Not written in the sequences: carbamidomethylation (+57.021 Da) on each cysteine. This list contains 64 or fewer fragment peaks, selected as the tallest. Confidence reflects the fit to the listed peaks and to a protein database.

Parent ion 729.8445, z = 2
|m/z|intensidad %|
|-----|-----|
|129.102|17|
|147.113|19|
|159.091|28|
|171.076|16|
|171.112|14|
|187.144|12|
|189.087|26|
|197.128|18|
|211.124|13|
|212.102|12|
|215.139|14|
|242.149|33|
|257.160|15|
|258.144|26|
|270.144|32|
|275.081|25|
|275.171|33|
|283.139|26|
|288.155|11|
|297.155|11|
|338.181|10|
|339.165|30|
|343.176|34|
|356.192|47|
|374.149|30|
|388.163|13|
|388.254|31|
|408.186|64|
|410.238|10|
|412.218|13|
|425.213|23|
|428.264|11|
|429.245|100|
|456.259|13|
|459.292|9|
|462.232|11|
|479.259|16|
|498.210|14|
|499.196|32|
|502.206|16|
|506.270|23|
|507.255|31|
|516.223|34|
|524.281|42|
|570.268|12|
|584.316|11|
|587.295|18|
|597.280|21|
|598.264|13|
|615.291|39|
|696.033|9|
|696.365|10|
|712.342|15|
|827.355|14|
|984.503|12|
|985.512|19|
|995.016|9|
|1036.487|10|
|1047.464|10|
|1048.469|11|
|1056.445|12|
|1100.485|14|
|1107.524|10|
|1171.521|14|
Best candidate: STVASDM[+15.9949]YEALQK 0.99
Modified residues: oxidation on M7 | Precursor error: +2.5 ppm | Intensity explained: 21% | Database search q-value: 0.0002 | Source protein: Aminopeptidase (LOC116303099, A0A6P8IPN2) | Neutral mass: 1457.674 Da | Residues whose order the peaks leave open: S1-T2, S5-E9
Marked peaks:
- y1-H2O, 129.102
- y1, 147.113
- b2-H2O, 171.076
- b2, 189.087
- y2-H2O, 257.160
- y2-NH3, 258.144
- b3-H2O, 270.144
- y2, 275.171
- b3, 288.155
- y3, 388.254
- y4, 459.292
- y9-CH4SO, 1036.487
- y9, 1100.485
- y10-CH4SO, 1107.524
- y10, 1171.521

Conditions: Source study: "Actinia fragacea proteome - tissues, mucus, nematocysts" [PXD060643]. Derived from Actinia fragacea. Experimental condition: material: nematocysts; extract: SDT buffer protein extract, trypsin digest. Proteins were proteolysed with trypsin. Acquired on Q Exactive HF.